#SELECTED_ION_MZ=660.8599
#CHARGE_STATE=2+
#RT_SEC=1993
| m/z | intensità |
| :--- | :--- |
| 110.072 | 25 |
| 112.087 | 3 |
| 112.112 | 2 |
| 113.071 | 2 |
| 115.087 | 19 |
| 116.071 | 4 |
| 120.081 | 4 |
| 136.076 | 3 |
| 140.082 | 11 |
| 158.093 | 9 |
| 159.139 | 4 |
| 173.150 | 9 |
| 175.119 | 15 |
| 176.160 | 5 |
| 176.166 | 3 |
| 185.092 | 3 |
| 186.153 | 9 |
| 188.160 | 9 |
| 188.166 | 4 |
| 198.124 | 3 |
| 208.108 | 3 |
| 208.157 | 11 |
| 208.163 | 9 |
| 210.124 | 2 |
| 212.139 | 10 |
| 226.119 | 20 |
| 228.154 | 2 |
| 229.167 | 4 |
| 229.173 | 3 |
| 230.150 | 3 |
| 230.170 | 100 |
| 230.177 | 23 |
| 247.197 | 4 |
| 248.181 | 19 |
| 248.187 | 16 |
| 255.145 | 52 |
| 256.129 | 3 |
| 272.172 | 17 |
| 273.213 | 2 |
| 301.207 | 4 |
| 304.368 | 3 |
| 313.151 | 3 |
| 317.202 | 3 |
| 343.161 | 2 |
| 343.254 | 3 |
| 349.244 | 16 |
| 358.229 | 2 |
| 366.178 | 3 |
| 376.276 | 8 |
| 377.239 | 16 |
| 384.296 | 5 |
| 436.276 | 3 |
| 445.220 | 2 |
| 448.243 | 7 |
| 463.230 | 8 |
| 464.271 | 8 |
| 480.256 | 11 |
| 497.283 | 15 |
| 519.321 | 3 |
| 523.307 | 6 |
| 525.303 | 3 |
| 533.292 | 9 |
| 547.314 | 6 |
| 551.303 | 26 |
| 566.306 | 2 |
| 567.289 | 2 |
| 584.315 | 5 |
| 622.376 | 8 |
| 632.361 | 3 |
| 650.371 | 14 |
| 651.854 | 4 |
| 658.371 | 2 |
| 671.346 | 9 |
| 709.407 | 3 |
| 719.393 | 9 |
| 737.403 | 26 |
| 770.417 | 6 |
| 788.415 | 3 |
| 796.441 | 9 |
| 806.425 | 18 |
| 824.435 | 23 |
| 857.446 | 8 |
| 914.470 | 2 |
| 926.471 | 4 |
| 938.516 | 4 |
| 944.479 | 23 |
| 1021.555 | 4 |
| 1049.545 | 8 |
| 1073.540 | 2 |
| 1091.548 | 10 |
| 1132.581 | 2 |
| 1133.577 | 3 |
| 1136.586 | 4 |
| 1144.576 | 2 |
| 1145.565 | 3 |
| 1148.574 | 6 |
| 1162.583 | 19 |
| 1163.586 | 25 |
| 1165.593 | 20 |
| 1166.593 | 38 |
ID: [+229.1629]-FSSVSSPQPR
Match probability: 99%
Modified residues: a TMT 6/10/11-plex tag on the N-terminus
Molecular formula: C55[13C]4H94N15[15N]O18
Theoretical neutral mass: 1319.7037 Da
Mass error: +1.2 ppm
Bond coverage: 8 of 9
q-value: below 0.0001
Neutral mass: 1319.705 Da
Fragment ions:
175.119 y1
272.172 y2
497.283 y4
584.315 y5
671.346 y6
770.417 y7
857.446 y8
944.479 y9
377.239 b1
464.271 b2
551.303 b3
650.371 b4
737.403 b5
824.435 b6
1049.545 b8
158.093 y1-NH3
255.145 y2-NH3
480.256 y4-NH3
566.306 y5-H2O
567.289 y5-NH3
926.471 y9-H2O
533.292 b3-H2O
632.361 b4-H2O
719.393 b5-H2O
806.425 b6-H2O
349.244 a1
436.276 a2
523.307 a3
622.376 a4
709.407 a5
796.441 a6
1021.555 a8
651.854 precursor-H2O^2+
313.151 internal-SPQ
112.087 immonium R-NH3
120.081 immonium F
230.170 cleaved tag

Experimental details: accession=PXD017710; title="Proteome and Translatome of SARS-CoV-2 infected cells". Sample: Homo sapiens. Recorded for this sample: run type: fraction series; material: cells; fraction: 6. The enzyme used for digestion was trypsin. The instrument in this experiment was Q Exactive HF; ions were fragmented by HCD.